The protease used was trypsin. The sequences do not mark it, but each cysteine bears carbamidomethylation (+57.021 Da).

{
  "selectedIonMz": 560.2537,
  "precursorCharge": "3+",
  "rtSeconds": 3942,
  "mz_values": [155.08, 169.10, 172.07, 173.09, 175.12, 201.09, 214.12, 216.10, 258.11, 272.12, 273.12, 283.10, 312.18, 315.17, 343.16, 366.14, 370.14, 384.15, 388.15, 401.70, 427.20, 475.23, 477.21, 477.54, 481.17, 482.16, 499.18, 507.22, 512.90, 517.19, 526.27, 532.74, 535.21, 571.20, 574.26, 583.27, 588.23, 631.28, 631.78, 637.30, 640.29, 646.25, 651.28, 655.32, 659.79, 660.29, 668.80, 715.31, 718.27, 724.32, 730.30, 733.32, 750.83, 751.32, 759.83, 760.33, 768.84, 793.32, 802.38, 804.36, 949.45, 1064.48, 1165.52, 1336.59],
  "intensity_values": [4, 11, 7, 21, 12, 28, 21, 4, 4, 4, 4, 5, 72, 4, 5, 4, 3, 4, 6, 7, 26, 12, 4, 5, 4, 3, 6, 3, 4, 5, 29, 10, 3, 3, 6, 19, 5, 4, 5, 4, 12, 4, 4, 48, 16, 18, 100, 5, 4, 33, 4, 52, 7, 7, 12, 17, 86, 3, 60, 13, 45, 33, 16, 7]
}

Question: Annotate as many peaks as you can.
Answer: 172.07 -> GN internal | 173.09 -> AE-CO internal | 175.12 -> y1 | 201.09 -> AE internal | 214.12 -> b3 | 216.10 -> NT internal | 258.11 -> AEG internal | 272.12 -> AAE internal | 273.12 -> GNT internal | 312.18 -> y2 | 315.17 -> a4 | 343.16 -> b4 | 388.15 -> GNTD internal | 401.70 -> y6++ | 427.20 -> y3 | 475.23 -> y7++ | 512.90 -> y13+++ | 526.27 -> y4 | 532.74 -> y8++ | 574.26 -> y9-H2O++ | 583.27 -> y9++ | 631.28 -> y10-H2O++ | 631.78 -> y10-NH3++ | 637.30 -> y5-H2O | 640.29 -> y10++ | 655.32 -> y5 | 659.79 -> y11-H2O++ | 660.29 -> y11-NH3++ | 668.80 -> y11++ | 724.32 -> y12-H2O++ | 730.30 -> b8 | 733.32 -> y12++ | 759.83 -> y13-H2O++ | 760.33 -> y13-NH3++ | 768.84 -> y13++ | 802.38 -> y6 | 804.36 -> y14++ | 949.45 -> y7 | 1064.48 -> y8 | 1165.52 -> y9 | 1336.59 -> y11

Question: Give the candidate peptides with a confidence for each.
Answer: AAAEGNTDFFEVDHR
Conf.: 99%